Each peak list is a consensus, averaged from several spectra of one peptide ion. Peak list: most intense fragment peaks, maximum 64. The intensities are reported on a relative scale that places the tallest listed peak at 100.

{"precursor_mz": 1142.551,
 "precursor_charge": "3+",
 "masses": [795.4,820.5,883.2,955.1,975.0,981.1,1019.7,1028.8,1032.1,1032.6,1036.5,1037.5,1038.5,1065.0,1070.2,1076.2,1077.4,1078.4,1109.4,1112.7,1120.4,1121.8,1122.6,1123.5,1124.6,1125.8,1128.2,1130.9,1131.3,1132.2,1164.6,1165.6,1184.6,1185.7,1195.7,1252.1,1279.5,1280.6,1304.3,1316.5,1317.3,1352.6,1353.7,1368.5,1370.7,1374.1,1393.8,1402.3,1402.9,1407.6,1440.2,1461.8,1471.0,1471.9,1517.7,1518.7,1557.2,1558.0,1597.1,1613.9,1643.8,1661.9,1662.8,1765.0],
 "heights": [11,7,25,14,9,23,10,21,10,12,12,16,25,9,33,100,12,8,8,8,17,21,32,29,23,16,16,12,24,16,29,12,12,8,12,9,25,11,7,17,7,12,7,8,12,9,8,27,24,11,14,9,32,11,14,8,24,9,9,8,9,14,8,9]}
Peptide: TVIGDHGDELFSVFGSPFLKDGASEEETNLSK (likely) / TVIGDHGDEIFSVFGSPFLKDGASEEETNLSK (long shot)
Fragment annotation, assuming the first: {"b8": 795.4, "y7": 820.5, "y16 2+": 883.2, "y18 2+": 955.1, "y27 3+": 981.1, "y19 2+": 1028.8, "y9": 1036.5, "b10": 1037.5, "y29 3+": 1038.5, "b30 3+ or b20-H2O 2+": 1065.0, "y30 3+": 1076.2, "y21-H2O 2+": 1112.7, "y21 2+": 1121.8, "b21-H2O 2+": 1122.6, "y11": 1164.6, "y11 isotope": 1165.6, "b11": 1184.6, "b11 isotope": 1185.7, "y23 2+": 1252.1, "y12": 1279.5, "y12 isotope": 1280.6, "y24 2+": 1316.5, "b13-H2O": 1352.6, "b13-H2O isotope": 1353.7, "b26 2+": 1368.5, "b13": 1370.7, "y25 2+": 1374.1, "y26 2+": 1402.3, "y13": 1407.6, "y27 2+": 1471.0, "b14": 1517.7, "b14 isotope": 1518.7, "y29 2+": 1557.2, "b30 2+": 1597.1, "b16-H2O": 1643.8, "b16": 1661.9, "y16": 1765.0}

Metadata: Sample species: Rattus norvegicus. Fragmentation = CID. Fragment tolerance: 0.5 m/z.